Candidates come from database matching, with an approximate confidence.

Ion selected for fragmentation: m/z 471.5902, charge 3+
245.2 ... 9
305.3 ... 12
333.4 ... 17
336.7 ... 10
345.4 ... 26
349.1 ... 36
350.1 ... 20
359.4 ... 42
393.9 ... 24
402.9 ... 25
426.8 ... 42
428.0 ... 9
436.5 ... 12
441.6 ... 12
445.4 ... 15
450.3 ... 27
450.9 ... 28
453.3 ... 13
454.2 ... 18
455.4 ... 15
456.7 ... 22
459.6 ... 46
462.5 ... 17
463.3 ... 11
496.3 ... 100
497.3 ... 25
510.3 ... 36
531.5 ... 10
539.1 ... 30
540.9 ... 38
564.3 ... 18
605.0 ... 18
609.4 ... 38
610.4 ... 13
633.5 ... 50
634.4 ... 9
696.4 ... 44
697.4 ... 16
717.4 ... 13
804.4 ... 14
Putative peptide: [Carbamidomethyl]-FKPTWSIFTTK (confidence 80%) or something else (confidence 20%)
Labelled peaks: 305.3 [y5^2], 349.1 [y6^2 or y3], 359.4 [b5^2], 402.9 [b6^2], 441.6 [y7^2], 450.3 [b7-H2O^2], 459.6 [b7^2], 496.3 [y4], 497.3 [y4 M+1], 540.9 [y9^2], 605.0 [y10^2], 609.4 [y5], 610.4 [y5 M+1], 696.4 [y6], 697.4 [y6 M+1], 717.4 [b5], 804.4 [b6]

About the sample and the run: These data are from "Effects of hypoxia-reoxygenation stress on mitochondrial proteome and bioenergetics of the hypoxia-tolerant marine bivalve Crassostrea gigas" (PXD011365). Organism: Magallana gigas. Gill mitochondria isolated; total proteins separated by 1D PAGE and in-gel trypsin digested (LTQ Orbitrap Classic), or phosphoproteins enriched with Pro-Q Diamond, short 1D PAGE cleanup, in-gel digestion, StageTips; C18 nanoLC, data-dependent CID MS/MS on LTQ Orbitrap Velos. The sample: material: gill mitochondria; extract: phosphoprotein-enriched mitochondrial proteins. The enzyme used for digestion was trypsin. Fragmentation by CID. Fragment tolerance: 0.5 m/z.